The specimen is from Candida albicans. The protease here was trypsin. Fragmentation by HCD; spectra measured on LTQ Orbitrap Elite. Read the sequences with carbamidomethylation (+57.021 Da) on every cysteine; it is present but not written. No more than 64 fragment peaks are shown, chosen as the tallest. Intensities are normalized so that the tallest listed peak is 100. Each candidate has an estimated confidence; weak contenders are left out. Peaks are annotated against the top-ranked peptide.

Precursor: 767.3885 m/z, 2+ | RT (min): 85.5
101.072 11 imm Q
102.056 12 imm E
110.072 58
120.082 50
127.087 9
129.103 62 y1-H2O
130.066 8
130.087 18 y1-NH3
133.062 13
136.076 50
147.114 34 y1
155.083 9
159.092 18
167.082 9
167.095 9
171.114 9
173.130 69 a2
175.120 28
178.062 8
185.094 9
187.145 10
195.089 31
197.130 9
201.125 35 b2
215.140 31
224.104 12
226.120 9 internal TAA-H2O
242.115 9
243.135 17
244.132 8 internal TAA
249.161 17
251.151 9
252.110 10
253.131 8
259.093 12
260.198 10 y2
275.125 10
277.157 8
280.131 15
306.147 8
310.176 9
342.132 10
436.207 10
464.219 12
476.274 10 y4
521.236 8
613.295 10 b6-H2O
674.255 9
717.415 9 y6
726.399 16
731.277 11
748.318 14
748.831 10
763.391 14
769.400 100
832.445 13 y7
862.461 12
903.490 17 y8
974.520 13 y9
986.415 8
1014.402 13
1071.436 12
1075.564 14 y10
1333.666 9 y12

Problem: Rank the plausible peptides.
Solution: SIEETAADLQTDIK
Confidence: high, 99%

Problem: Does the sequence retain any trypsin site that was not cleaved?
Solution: The peptide contains none.